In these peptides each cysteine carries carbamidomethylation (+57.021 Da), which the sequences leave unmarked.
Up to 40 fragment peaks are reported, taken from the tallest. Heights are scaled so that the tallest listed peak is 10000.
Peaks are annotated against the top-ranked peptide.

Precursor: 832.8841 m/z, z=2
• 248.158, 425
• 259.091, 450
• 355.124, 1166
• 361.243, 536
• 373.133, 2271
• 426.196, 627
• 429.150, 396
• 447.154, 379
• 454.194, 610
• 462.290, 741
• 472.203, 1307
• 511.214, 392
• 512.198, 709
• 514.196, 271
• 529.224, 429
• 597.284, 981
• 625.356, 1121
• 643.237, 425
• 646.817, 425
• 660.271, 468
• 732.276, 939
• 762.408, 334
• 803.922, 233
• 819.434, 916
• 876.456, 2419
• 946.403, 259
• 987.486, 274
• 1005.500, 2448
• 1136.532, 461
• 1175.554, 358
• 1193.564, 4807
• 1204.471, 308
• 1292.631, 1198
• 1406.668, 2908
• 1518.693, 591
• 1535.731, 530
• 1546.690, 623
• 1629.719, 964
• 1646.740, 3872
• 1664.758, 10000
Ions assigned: 248.158 y2; 259.091 b2; 355.124 b3-H2O; 361.243 y3; 373.133 b3; 454.194 b4-H2O; 462.290 y4; 472.203 b4; 511.214 b5-H2O; 512.198 b5-NH3; 529.224 b5; 597.284 y11^2; 625.356 y5; 643.237 b6-NH3; 646.817 y12^2; 660.271 b6; 762.408 y6; 819.434 y7; 876.456 y8; 987.486 y9-H2O; 1005.500 y9; 1136.532 y10; 1175.554 y11-H2O; 1193.564 y11; 1292.631 y12; 1406.668 y13; 1518.693 y14-NH3; 1535.731 y14; 1664.758 p
Candidate peptides:
1. EENVGMEGGHYTLTK 0.99
Modified residues: none
Precursor error: +1.5 ppm
Share of listed intensity explained: 82%
Bond coverage: 13 of 14
Precursor neutral mass: 1663.754 Da
Order not fixed by the main ion series: T14-K15

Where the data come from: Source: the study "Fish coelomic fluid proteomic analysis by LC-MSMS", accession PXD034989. The sample was digested using trypsin. Instrument for these spectra: timsTOF Pro.